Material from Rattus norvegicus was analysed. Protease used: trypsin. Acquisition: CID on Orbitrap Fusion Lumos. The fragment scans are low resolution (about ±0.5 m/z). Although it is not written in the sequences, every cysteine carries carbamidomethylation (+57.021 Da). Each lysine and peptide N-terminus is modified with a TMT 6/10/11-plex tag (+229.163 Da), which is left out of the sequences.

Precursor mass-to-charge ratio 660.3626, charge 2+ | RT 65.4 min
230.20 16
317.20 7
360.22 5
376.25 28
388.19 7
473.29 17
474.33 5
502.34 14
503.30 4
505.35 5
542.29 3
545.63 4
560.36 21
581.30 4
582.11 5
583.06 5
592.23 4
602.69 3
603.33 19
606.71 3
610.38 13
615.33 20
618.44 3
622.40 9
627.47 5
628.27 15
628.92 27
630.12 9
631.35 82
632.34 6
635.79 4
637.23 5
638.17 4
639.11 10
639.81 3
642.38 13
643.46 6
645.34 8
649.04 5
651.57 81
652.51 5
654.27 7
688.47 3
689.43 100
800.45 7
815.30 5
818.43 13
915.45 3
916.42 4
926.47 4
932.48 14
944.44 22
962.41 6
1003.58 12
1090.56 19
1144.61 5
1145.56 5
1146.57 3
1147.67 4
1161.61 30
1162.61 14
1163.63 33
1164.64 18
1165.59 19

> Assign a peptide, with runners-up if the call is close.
{"SANEPSEK": "99%"}

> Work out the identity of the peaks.
y1 376.25, y2 505.35, y3 592.23, y4 689.43, y5 818.43, y6 932.48, y7 1003.58, b1 317.20, b2 388.19, b3 502.34, b4 631.35, b6 815.30, b7 944.44, y5-18 800.45, y6-17 915.45, b7-18 926.47, a2 360.22, a4 603.33, a7 916.42, prec-18^2+ 651.57, b3 13C 503.30, b4 13C 632.34

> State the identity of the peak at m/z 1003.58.
m/z 1003.58 is labelled y7, which refers to the last 7 residues (ANEPSEK), charge 1+.

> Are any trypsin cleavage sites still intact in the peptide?
Zero missed sites.